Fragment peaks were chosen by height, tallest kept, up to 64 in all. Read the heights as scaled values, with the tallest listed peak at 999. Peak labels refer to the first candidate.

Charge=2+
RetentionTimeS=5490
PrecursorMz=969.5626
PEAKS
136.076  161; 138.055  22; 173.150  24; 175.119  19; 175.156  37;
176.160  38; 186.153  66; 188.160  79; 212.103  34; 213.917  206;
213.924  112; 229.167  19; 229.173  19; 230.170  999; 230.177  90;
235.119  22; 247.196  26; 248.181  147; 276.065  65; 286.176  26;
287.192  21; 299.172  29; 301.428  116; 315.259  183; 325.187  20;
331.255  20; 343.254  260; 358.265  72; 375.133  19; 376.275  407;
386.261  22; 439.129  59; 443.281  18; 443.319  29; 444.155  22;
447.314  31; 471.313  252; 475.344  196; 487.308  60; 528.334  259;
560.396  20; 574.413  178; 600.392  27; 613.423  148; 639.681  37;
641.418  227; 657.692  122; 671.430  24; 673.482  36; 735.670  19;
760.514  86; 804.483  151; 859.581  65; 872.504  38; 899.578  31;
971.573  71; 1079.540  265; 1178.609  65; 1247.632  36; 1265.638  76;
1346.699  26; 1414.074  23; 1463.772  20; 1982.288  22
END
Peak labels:
136.076: Y immonium
230.170: cleaved tag
276.065: int. C[Carbamidomethyl]D
286.176: int. VSV
299.172: int. QGL
315.259: a1
343.254: b1
358.265: y1-H2O
375.133: int. C[Carbamidomethyl]DV
376.275: y1
439.129: int. YC[Carbamidomethyl]D
443.319: a2
471.313: b2
475.344: y2
528.334: b3
574.413: y3
613.423: a4
641.418: b4
673.482: y4
760.514: y5
804.483: b5
859.581: y6
1079.540: b7
1178.609: b8
1247.632: b9-H2O
1265.638: b9
1346.699: b10-H2O
1463.772: b11
Possible peptides:
* [TMT6plex]-LQGLYC[Carbamidomethyl]DVSVVVK[TMT6plex] - confident, 99%
Modifications: a TMT 6/10/11-plex tag on the N-terminus, carbamidomethylation on C6 and a TMT 6/10/11-plex tag on K13 | Chemical formula: C82[13C]8H150N18[15N]2O24S | Calculated monoisotopic mass: 1937.1062 Da | Mass error: +2.3 ppm | Matched intensity: 72% | Backbone bonds with an ion: 11 of 12 | Species: Mus musculus | Measured neutral mass: 1937.111 Da | Order not fixed by the main ion series: C6-D7

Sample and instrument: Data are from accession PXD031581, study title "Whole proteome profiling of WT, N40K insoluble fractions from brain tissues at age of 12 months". Sample organism: Mus musculus. Sample details: run type: fraction series; material: hippocampus; time: 12 months of age; extract: RIPA-insoluble fraction (8 M urea, 2% SDS); tmt mix: wild type and N40K transgenic; fraction: 25. The digesting enzyme was trypsin. Instrument: Q Exactive HF; fragmentation: HCD.